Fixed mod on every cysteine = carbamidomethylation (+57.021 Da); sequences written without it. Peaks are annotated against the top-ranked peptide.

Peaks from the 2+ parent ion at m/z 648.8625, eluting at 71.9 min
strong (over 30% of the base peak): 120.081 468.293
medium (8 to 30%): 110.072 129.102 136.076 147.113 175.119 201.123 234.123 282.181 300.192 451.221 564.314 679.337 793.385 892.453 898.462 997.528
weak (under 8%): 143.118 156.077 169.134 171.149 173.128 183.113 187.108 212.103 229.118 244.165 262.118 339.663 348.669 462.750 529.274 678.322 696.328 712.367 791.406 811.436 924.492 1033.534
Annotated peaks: y1 175.119 | y4 468.293 | y6 712.367 | y7 811.436 | y8 898.462 | y9 997.528 | b2 201.123 | b3 300.192 | b2-H2O 183.113 | b3-H2O 282.181 | a2 173.128 | internal SV 187.108 | internal VE 229.118
Top candidate: ISVVSVEDPPVR
Confidence: very high
Could also be: none in contention
Modifications: none; Formula: C57H97N15O19; Calculated mass: 1295.7085 Da; Precursor error: +1.5 ppm; Intensity explained: 48%; Bond coverage: 7 of 11; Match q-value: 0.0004; Source protein: Electron transfer flavoprotein subunit beta (GEV33_008765, A0A8J6HG39); Location: 324-335; Protein's organism: Tenebrio molitor; Observed mass: 1295.710 Da

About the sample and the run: Organism(s): Tenebrio molitor. Sample details: material: ovary; time: 1 days post-eclosion. The proteins underwent trypsin digestion. Note that the data were acquired on Q Exactive HF with HCD fragmentation.